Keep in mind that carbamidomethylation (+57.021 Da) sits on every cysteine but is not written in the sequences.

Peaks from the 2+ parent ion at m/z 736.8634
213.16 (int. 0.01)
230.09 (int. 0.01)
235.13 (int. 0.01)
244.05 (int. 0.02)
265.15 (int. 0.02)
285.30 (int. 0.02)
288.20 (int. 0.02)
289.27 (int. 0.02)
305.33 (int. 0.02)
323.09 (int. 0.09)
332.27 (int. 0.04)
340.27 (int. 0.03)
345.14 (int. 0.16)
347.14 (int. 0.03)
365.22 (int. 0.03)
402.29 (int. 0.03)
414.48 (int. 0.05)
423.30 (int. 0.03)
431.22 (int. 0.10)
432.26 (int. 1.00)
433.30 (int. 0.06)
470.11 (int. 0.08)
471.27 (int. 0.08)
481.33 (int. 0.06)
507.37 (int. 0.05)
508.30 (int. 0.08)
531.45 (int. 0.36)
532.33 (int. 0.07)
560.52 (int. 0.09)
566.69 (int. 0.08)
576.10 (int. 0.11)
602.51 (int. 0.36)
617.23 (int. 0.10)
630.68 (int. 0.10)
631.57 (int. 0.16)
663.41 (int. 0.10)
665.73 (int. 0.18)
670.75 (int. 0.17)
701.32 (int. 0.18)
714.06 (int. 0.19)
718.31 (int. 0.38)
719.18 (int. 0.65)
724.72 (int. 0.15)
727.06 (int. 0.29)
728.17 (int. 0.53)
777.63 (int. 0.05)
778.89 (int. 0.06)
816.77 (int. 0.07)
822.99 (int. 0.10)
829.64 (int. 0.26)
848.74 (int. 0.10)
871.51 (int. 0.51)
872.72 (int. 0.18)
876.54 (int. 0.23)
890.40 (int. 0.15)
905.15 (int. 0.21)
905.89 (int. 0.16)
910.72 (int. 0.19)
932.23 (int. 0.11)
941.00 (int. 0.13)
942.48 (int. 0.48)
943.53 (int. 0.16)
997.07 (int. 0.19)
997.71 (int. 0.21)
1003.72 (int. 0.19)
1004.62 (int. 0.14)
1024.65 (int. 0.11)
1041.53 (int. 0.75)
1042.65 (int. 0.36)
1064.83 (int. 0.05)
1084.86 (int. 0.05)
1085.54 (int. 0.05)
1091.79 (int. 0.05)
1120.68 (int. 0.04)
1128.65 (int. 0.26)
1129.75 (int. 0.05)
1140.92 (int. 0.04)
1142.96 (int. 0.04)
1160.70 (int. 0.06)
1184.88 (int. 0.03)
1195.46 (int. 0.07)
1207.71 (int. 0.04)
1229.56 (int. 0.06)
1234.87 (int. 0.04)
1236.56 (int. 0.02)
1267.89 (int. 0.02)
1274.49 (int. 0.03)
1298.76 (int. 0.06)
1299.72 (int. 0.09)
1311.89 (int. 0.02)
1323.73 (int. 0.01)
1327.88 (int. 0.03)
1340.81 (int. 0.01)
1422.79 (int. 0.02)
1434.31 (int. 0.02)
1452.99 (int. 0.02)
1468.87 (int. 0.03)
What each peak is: 432.26 y4; 531.45 y5; 602.51 y6; 829.64 y8; 1003.72 y10; 576.10 y11++; 871.51 b7; 942.48 b8; 1041.53 b9; 1128.65 b10; 1298.76 b12; 305.33 b2-H2O; 1024.65 b9-NH3; 728.17 precursor-H2O++; 433.30 y4 13C; 532.33 y5 13C; 943.53 b8 13C; 1004.62 y10 13C; 1042.65 b9 13C; 1129.75 b10 13C
Peptide: (+27.99)-FFM(+15.99)SSNLAVSGLR, 0.90
Formula: C65H101N17O20S
Precursor error: -0.5 ppm
Intensity explained: 46%
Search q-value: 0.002
Precursor neutral mass: 1471.712 Da

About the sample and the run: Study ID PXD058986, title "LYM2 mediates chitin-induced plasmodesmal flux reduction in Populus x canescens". Sample organism: Populus tremula x Populus alba. Sample conditions: strain: INRA 717-1B4; material: leaf; extract: chitin bead affinity pull-down, SDS-PAGE gel slice in-gel tryptic digest. Protein digestion was performed with trypsin. Tandem mass spectra were obtained on LTQ Orbitrap Velos. The fragment scans are low resolution (about ±0.5 m/z).